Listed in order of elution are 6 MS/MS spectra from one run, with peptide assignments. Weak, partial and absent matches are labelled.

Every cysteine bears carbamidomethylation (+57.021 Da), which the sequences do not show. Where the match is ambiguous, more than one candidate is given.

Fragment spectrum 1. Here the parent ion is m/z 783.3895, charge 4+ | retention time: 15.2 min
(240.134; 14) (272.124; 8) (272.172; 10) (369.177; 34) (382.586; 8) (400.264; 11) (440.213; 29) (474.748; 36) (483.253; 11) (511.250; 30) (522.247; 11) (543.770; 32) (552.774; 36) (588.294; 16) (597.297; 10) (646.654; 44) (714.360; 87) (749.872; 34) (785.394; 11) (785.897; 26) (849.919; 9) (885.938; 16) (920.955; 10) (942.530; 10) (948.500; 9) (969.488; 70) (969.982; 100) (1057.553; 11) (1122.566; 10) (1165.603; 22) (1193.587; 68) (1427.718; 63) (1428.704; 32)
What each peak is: no assignments
Candidate peptides: no confident match

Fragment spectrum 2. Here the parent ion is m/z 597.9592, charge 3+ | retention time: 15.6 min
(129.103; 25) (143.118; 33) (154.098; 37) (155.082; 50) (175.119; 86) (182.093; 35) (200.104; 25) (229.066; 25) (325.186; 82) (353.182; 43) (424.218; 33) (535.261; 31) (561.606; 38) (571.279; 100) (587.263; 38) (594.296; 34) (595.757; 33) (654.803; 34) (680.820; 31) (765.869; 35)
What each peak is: no assignments
Candidate peptides: unassigned

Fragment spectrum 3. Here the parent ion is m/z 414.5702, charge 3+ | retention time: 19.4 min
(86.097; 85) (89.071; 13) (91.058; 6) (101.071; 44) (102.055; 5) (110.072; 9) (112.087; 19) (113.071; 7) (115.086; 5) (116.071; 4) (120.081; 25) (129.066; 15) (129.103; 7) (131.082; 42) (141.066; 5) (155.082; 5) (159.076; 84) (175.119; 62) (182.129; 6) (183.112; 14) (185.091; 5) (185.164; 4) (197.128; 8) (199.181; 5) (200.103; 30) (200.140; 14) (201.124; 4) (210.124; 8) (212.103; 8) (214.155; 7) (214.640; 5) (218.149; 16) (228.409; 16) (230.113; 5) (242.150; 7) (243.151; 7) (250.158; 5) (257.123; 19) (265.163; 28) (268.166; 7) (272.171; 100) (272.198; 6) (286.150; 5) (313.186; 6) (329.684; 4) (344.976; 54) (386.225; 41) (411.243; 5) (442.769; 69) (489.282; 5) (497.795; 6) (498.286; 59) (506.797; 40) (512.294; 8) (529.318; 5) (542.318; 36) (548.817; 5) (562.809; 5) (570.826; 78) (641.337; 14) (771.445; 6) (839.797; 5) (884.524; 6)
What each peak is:
| m/z | ion |
|---|---|
| 86.097 | immonium L/I |
| 159.076 | b2 |
| 570.826 | y10^2 |
| 442.769 | y7^2 |
| 175.119 | y1 |
| 498.286 | y8-NH3^2 |
| 101.071 | immonium Q |
| 131.082 | a2 |
| 386.225 | y6^2 |
| 506.797 | y8^2 |
| 542.318 | y9^2 |
| 200.103 | internal-AQ |
| 265.163 | y4^2 |
| 257.123 | internal-GAQ |
| 112.087 | immonium R-NH3 |
| 129.066 | internal-GA |
| 641.337 | y5-NH3 |
| 512.294 | y4-NH3 |
| 212.103 | b3-H2O |
| 214.155 | internal-QL-CO |
| 242.150 | internal-QL |
| 313.186 | internal-AQL |
| 497.795 | y8-H2O^2 |
| 771.445 | y6 |
| 884.524 | y7 |
| 214.640 | y3^2 |
| 102.055 | immonium E |
| 230.113 | b3 |
| 529.318 | y4 |
| 141.066 | b2-H2O |
| 411.243 | y3-NH3 |
| 329.684 | y5^2 |
Candidate peptides:
* TGAQLLETPRR: confident

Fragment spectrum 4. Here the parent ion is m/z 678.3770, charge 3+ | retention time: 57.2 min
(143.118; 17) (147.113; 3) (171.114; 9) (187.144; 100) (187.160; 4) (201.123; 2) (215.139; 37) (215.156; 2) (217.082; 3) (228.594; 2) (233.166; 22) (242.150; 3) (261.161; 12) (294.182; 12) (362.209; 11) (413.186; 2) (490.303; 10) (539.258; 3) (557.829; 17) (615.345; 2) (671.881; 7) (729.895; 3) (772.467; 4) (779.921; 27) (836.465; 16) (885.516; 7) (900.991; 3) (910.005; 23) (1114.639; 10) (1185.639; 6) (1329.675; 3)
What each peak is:
| m/z | ion |
|---|---|
| 187.144 | a2 |
| 215.139 | b2 |
| 779.921 | y13^2 |
| 910.005 | y15^2 |
| 233.166 | internal-LF-CO |
| 557.829 | y9^2 |
| 836.465 | y14^2 |
| 294.182 | y2 |
| 261.161 | internal-LF |
| 362.209 | b3 |
| 1114.639 | y9 |
| 490.303 | y4 |
| 671.881 | y11^2 |
| 772.467 | y7 |
| 147.113 | y1 |
| 900.991 | y15-H2O^2 |
| 217.082 | internal-TD |
| 615.345 | y10^2 |
Candidate peptides:
* TLFLTDIDWRPGKPVFK: confident

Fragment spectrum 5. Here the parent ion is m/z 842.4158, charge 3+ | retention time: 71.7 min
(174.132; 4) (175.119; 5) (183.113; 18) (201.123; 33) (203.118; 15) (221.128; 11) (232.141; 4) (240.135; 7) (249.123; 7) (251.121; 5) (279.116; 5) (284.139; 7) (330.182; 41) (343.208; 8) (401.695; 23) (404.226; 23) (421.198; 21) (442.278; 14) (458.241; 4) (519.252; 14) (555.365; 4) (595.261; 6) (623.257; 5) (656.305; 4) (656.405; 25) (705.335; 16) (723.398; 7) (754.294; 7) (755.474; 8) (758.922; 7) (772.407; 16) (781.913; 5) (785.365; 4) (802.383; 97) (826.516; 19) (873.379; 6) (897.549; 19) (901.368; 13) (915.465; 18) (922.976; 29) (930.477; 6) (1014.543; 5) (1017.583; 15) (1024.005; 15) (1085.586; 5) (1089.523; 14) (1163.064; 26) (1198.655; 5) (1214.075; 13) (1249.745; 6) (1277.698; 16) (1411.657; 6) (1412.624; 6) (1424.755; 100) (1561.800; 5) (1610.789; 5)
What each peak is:
| m/z | ion |
|---|---|
| 1424.755 | y13 |
| 802.383 | y7 |
| 330.182 | b3-H2O |
| 201.123 | b2 |
| 922.976 | y16^2 |
| 1163.064 | y20^2 |
| 401.695 | y7^2 |
| 404.226 | y4 |
| 421.198 | internal-PWH |
| 915.465 | y8 |
| 183.113 | b2-H2O |
| 772.407 | y14-H2O^2 |
| 705.335 | y6 |
| 1024.005 | y18^2 |
| 1089.523 | y19^2 |
| 519.252 | y5 |
| 221.128 | internal-TF-CO |
| 249.123 | internal-TF |
| 284.139 | internal-PW |
| 1610.789 | b14 |
| 1085.586 | y10 |
| 175.119 | y1 |
| 279.116 | internal-FM |
| 1561.800 | y14 |
| 1198.655 | y11 |
| 251.121 | y5-H2O^2 |
| 1014.543 | y9 |
| 785.365 | y7-NH3 |
| 458.241 | y8^2 |
| 232.141 | y2 |
Candidate peptides:
* VTFMSDPWHPELAVLPWDATGR: confident

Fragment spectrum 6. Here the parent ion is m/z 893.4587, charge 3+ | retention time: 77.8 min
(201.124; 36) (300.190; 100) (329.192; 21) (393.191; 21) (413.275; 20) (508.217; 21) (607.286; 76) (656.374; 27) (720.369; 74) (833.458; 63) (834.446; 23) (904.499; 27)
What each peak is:
| m/z | ion |
|---|---|
| 300.190 | b3 |
| 607.286 | y5 |
| 720.369 | y6 |
| 833.458 | y7 |
| 201.124 | b2 |
| 656.374 | y6-CH4SO |
| 904.499 | y8 |
| 393.191 | y3 |
| 329.192 | y3-CH4SO |
| 508.217 | y4 |
| 413.275 | b4 |
Candidate peptides:
* SLVLYIDDTLPNAEETALLVDM[+15.9949]AR: probable

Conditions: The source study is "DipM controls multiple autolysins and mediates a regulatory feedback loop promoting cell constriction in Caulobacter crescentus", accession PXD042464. organism=Caulobacter vibrioides. The study maps protein interaction partners of the cell-division regulator DipM and its autolysin targets in Caulobacter crescentus by crosslinking co-immunoprecipitation and mass spectrometry. These runs belong to the SdpA-FLAG bait experiment, in which the FLAG-tagged lytic transglycosylase SdpA is compared with an untagged SdpA control strain. The sample: strain: NA1000 derivative; material: cells; extract: anti-FLAG co-immunoprecipitation after formaldehyde crosslinking. Proteins were subjected to digestion with trypsin. Fragmentation: HCD; instrument: Q Exactive Plus.